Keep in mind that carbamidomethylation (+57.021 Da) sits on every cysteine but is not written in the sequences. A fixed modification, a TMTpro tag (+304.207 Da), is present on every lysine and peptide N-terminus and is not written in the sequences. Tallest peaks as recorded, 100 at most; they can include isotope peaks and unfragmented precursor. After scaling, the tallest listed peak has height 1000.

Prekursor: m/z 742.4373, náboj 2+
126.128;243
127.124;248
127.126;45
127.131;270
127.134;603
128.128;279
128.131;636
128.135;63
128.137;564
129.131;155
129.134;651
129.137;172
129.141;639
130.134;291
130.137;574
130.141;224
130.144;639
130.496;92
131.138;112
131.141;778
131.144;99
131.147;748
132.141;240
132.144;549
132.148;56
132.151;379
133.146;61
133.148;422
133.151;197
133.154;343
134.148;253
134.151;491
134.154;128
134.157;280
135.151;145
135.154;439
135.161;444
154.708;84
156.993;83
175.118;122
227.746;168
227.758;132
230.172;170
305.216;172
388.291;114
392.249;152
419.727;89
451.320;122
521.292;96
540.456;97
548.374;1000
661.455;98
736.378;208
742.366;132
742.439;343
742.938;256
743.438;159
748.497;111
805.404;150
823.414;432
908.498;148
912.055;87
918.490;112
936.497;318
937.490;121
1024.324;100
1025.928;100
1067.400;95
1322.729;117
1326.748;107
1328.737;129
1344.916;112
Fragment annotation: reporter ion at 126.128, reporter ion at 127.124, reporter ion at 127.126, reporter ion at 127.131, reporter ion at 127.134, reporter ion at 128.128, reporter ion at 128.131, reporter ion at 128.135, reporter ion at 128.137, reporter ion at 129.131, reporter ion at 129.134, reporter ion at 129.137, reporter ion at 129.141, reporter ion at 130.134, reporter ion at 130.137, reporter ion at 130.141, reporter ion at 130.144, reporter ion at 131.138, reporter ion at 131.141, reporter ion at 131.144, reporter ion at 131.147, reporter ion at 132.141, reporter ion at 132.144, reporter ion at 132.148, reporter ion at 132.151, reporter ion at 133.146, reporter ion at 133.148, reporter ion at 133.151, reporter ion at 133.154, reporter ion at 134.148, reporter ion at 134.151, reporter ion at 134.154, reporter ion at 134.157, reporter ion at 135.151, reporter ion at 135.154, reporter ion at 135.161, intact tag at 305.216, b1 at 392.249, y1 at 451.320, b2 at 521.292, y2 at 548.374, y3 at 661.455, b4 at 736.378, p++ at 742.439, p++ isotope at 742.938, p++ 2nd isotope at 743.438, y4 at 748.497, b5-H2O at 805.404, b5 at 823.414, a6 at 908.498, b6-H2O at 918.490, b6 at 936.497
Match: SESQSLPK (99%)
Modified residues: only the fixed ones; Elemental formula: C52[13C]14H112N12[15N]4O21; Error: +4.1 ppm; Matched intensity: 88%; Bond coverage: 6 of 7; Taxon: Homo sapiens; Precursor neutral mass: 1482.860 Da; Order not shown by the fragments: S3-Q4

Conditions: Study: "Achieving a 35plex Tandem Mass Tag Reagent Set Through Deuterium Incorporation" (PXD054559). The sample is from Homo sapiens. Experimental condition: material: cells. Cleaved with trypsin. Fragmentation was done with HCD.